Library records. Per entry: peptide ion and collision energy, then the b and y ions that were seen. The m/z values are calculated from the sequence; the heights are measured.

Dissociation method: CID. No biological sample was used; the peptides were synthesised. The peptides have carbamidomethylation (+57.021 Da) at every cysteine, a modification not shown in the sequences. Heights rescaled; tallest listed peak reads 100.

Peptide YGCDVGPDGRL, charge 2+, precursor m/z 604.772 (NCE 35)
221.092 / 1 "b2"; 345.224 / 19 "y3"; 381.123 / 7 "b3"; 460.251 / 2 "y4"; 494.729 / 15 "y9 2+";
496.150 / 19 "b4"; 523.240 / 4 "y10 2+"; 539.225 / 15 "b10 2+"; 557.304 / 25 "y5"; 595.218 / 20 "b5";
614.326 / 100 "y6"; 652.240 / 9 "b6"; 713.394 / 24 "y7"; 749.292 / 1 "b7"; 828.421 / 15 "y8";
864.319 / 7 "b8"; 988.452 / 3 "y9"; 1045.473 / 4 "y10"

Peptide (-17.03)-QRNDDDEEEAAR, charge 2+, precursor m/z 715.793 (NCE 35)
246.156 / 3 "y2"; 268.140 / 11 "b2"; 317.193 / 22 "y3"; 382.183 / 7 "b3"; 428.657 / 4 "b7 2+";
446.236 / 30 "y4"; 497.210 / 66 "b4"; 557.700 / 6 "b9 2+"; 575.278 / 32 "y5"; 612.237 / 91 "b5";
704.321 / 62 "y6"; 727.264 / 86 "b6"; 819.348 / 100 "y7"; 856.307 / 22 "b7"; 934.375 / 75 "y8";
985.349 / 26 "b8"; 1049.402 / 12 "y9"; 1114.392 / 30 "b9"; 1163.445 / 15 "y10"; 1185.429 / 12 "b10";
1256.466 / 15 "b11"

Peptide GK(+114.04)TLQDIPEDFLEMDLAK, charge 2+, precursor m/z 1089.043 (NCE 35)
401.214 / 2 "b3"; 446.261 / 2 "y4"; 514.298 / 2 "b4"; 577.301 / 3 "y5"; 642.357 / 4 "b5";
706.344 / 3 "y6"; 757.384 / 7 "b6"; 819.428 / 3 "y7"; 870.468 / 43 "b7"; 939.464 / 1 "y16 2+";
966.496 / 9 "y8"; 967.521 / 3 "b8"; 1060.533 / 3 "y17 2+"; 1210.566 / 2 "y10"; 1211.590 / 4 "b10";
1307.619 / 100 "y11"; 1358.659 / 2 "b11"; 1420.703 / 15 "y12"; 1471.743 / 3 "b12"; 1535.730 / 14 "y13";
1600.785 / 2 "b13"; 1663.788 / 4 "y14"; 1731.826 / 2 "b14"; 1776.872 / 4 "y15"; 1846.853 / 2 "b15";
1877.920 / 4 "y16"; 1959.937 / 2 "b16"

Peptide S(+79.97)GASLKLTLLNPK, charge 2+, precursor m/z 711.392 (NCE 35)
244.166 / 38 "y2"; 296.064 / 11 "b3"; 312.641 / 1 "b6 2+"; 358.208 / 33 "y3"; 383.096 / 3 "b4";
463.805 / 16 "y8 2+"; 471.293 / 19 "y4"; 496.180 / 3 "b5"; 520.347 / 4 "y9 2+"; 563.863 / 97 "y10 2+";
584.377 / 21 "y5"; 589.813 / 4 "b11 2+"; 599.382 / 23 "y11 2+"; 624.275 / 3 "b6"; 627.893 / 100 "y12 2+";
638.339 / 2 "b12 2+"; 685.424 / 48 "y6"; 737.359 / 5 "b7"; 798.508 / 68 "y7"; 838.407 / 2 "b8";
926.603 / 45 "y8"; 951.491 / 4 "b9"; 1039.687 / 13 "y9"; 1064.575 / 15 "b10"; 1126.719 / 13 "y10";
1178.618 / 30 "b11"; 1275.671 / 1 "b12"

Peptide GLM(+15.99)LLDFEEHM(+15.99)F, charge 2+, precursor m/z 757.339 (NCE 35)
313.122 / 5 "y2"; 318.148 / 13 "b3"; 428.171 / 1 "y6 2+"; 431.232 / 14 "b4"; 450.181 / 16 "y3";
485.684 / 2 "y7 2+"; 542.226 / 3 "y8 2+"; 544.316 / 41 "b5"; 579.223 / 14 "y4"; 598.768 / 4 "y9 2+";
601.282 / 9 "b10 2+"; 659.343 / 18 "b6"; 672.286 / 30 "y10 2+"; 674.799 / 21 "b11 2+"; 708.266 / 34 "y5";
728.828 / 27 "y11 2+"; 806.412 / 20 "b7"; 855.334 / 34 "y6"; 935.454 / 16 "b8"; 970.361 / 100 "y7";
1064.497 / 14 "b9"; 1083.445 / 34 "y8"; 1196.529 / 19 "y9"; 1201.556 / 5 "b10"; 1343.565 / 1 "y10"

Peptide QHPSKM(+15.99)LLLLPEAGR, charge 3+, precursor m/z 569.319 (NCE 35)
265.140 / 12 "y5 2+"; 266.125 / 2 "b2"; 303.178 / 4 "y3"; 321.682 / 4 "y6 2+"; 419.716 / 2 "b7 2+";
432.220 / 3 "y4"; 476.258 / 11 "b8 2+"; 491.308 / 2 "y9 2+"; 529.273 / 100 "y5"; 532.800 / 15 "b9 2+";
589.342 / 33 "b10 2+"; 628.873 / 1 "y11 2+"; 637.868 / 1 "b11 2+"; 642.357 / 19 "y6"; 672.389 / 1 "y12 2+";
702.389 / 2 "b12 2+"; 720.916 / 33 "y13 2+"; 725.340 / 2 "b6"; 737.908 / 1 "b13 2+"; 755.441 / 21 "y7";
766.419 / 2 "b14 2+"; 789.445 / 5 "y14 2+"; 838.424 / 1 "b7"; 868.525 / 2 "y8"

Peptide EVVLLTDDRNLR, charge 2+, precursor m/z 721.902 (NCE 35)
229.118 / 4 "b2"; 288.203 / 4 "y2"; 328.187 / 15 "b3"; 394.704 / 14 "y6 2+"; 402.246 / 16 "y3";
441.271 / 17 "b4"; 445.228 / 9 "y7 2+"; 501.770 / 4 "y8 2+"; 554.355 / 17 "b5"; 558.347 / 68 "y4";
607.846 / 15 "y10 2+"; 655.403 / 46 "b6"; 657.380 / 25 "y11 2+"; 673.374 / 100 "y5"; 770.429 / 24 "b7";
788.401 / 18 "y6"; 885.456 / 10 "b8"; 889.449 / 13 "y7"; 1002.533 / 6 "y8"; 1041.557 / 3 "b9";
1115.617 / 2 "y9"; 1155.600 / 3 "b10"; 1268.684 / 6 "b11"

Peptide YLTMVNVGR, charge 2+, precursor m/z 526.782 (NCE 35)
175.119 / 2 "y1"; 232.140 / 5 "y2"; 277.155 / 26 "b2"; 331.209 / 3 "y3"; 378.202 / 13 "b3";
388.708 / 6 "y7 2+"; 445.252 / 21 "y4"; 509.243 / 7 "b4"; 544.320 / 24 "y5"; 608.311 / 9 "b5";
675.361 / 21 "y6"; 722.354 / 1 "b6"; 776.408 / 100 "y7"; 821.423 / 3 "b7"; 878.444 / 1 "b8";
889.492 / 1 "y8"

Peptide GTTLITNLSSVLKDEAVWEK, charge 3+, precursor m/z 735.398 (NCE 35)
373.208 / 6 "b4"; 462.235 / 2 "y3"; 486.292 / 8 "b5"; 502.756 / 4 "y8 2+"; 561.303 / 2 "y4";
587.340 / 4 "b6"; 632.340 / 4 "y5"; 652.348 / 11 "y11 2+"; 664.893 / 4 "b13 2+"; 695.864 / 9 "y12 2+";
701.383 / 4 "b7"; 752.406 / 2 "y13 2+"; 809.428 / 25 "y14 2+"; 859.952 / 100 "y15 2+"; 876.410 / 4 "y7";
901.499 / 4 "b9"; 916.494 / 89 "y16 2+"; 965.020 / 4 "b18 2+"; 973.036 / 28 "y17 2+"; 988.531 / 4 "b10";
1023.560 / 15 "y18 2+"

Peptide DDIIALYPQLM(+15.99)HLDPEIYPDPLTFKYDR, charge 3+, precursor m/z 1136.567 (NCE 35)
344.145 / 2 "b3"; 415.214 / 3 "y6 2+"; 453.209 / 1 "y3"; 457.229 / 2 "b4"; 520.282 / 13 "y8 2+";
528.266 / 7 "b5"; 577.796 / 2 "y9 2+"; 581.304 / 2 "y4"; 626.322 / 8 "y10 2+"; 641.350 / 7 "b6";
707.854 / 10 "y11 2+"; 728.373 / 4 "y5"; 764.396 / 3 "y12 2+"; 770.397 / 2 "b13 2+"; 804.414 / 7 "b7";
827.911 / 1 "b14 2+"; 828.917 / 2 "y13 2+"; 829.420 / 4 "y6"; 876.437 / 4 "b15 2+"; 877.443 / 43 "y14 2+";
901.467 / 3 "b8"; 934.957 / 2 "y15 2+"; 940.959 / 3 "b16 2+"; 942.504 / 2 "y7"; 991.499 / 5 "y16 2+";
997.501 / 5 "b17 2+"; 1029.525 / 2 "b9"; 1039.557 / 38 "y8"; 1060.028 / 9 "y17 2+"; 1079.032 / 4 "b18 2+";
1127.559 / 2 "b19 2+"; 1154.584 / 3 "y9"; 1190.088 / 4 "y19 2+"; 1233.599 / 1 "b21 2+"; 1251.637 / 23 "y10";
1254.117 / 3 "y20 2+"; 1289.645 / 3 "b11"; 1302.644 / 100 "y21 2+"; 1340.664 / 2 "b23 2+"; 1384.175 / 53 "y22 2+";
1414.199 / 3 "b24 2+"; 1414.700 / 10 "y11"; 1426.703 / 3 "b12"; 1440.718 / 26 "y23 2+"; 1476.236 / 33 "y24 2+";
1478.246 / 2 "b25 2+"; 1527.784 / 3 "y12"; 1532.778 / 9 "y25 2+"; 1539.788 / 2 "b13"; 1617.291 / 1 "b27 2+";
1654.815 / 16 "b14"; 1656.827 / 5 "y13"; 1753.880 / 20 "y14"; 1993.994 / 1 "b17"

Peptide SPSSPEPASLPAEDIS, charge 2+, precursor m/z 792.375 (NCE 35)
359.156 / 6 "b4"; 585.251 / 39 "b6"; 631.293 / 76 "y6"; 682.304 / 6 "b7"; 744.377 / 20 "y7";
753.341 / 20 "b8"; 831.409 / 12 "y8"; 840.373 / 24 "b9"; 953.457 / 100 "b10"; 999.499 / 39 "y10";
1121.547 / 6 "b12"; 1225.595 / 10 "y12"; 1250.590 / 16 "b13"; 1312.627 / 4 "y13"; 1365.617 / 49 "b14"